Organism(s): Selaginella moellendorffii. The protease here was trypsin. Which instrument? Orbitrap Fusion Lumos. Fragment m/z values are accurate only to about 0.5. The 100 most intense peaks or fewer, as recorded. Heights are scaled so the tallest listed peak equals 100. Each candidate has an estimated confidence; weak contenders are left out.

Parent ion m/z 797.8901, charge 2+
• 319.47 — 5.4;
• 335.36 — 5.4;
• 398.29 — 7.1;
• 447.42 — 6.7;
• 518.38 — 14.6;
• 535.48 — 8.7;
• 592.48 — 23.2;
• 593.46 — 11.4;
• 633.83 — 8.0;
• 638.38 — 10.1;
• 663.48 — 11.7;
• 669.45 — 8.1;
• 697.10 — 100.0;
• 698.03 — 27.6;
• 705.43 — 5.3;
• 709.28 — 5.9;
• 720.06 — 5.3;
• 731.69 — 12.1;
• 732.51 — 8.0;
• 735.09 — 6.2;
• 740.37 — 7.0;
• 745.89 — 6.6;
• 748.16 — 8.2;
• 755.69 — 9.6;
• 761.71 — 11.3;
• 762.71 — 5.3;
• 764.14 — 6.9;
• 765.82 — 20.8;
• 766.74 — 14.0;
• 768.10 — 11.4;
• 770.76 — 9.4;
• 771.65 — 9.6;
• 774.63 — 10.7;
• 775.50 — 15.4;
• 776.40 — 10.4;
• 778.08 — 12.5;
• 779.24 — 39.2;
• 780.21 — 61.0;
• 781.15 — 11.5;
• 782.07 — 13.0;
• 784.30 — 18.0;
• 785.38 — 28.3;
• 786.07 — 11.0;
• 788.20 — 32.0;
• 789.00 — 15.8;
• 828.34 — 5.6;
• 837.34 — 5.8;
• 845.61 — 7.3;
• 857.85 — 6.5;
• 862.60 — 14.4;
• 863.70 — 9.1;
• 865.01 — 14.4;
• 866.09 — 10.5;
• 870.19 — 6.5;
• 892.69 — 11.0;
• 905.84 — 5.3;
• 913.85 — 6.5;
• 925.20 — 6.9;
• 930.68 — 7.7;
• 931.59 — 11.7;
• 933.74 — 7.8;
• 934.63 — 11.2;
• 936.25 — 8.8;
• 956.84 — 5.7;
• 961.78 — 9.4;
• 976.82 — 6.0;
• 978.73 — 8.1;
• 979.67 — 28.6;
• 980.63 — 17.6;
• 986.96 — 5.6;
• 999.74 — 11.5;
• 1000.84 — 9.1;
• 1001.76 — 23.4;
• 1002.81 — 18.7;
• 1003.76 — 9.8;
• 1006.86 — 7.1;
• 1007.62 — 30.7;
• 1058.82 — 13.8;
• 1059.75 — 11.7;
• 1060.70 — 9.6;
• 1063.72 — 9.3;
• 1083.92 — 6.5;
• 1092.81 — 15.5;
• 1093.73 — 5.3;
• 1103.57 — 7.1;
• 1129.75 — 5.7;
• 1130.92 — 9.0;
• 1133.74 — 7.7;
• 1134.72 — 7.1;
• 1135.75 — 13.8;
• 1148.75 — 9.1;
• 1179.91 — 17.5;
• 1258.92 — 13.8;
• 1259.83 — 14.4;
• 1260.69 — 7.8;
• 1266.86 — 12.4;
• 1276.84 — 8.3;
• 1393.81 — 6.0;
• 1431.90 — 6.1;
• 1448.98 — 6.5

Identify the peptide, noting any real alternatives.
EQASSLSNM[+15.9949]IAQATK
Match confidence: 0.99
Other possibilities: none in contention

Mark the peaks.
319.47 y3
398.29 b4-H2O
447.42 y4
518.38 y5
892.69 y8
979.67 y9
980.63 y9 iso1
1092.81 y10
1093.73 y10 iso1
1148.75 b11
1179.91 y11
1266.86 y12
1276.84 b12
1431.90 b14-NH3

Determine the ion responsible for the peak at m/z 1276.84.
That's b12 at m/z 1276.84, in other words the first 12 residues (EQASSLSNMIAQ), charge 1+.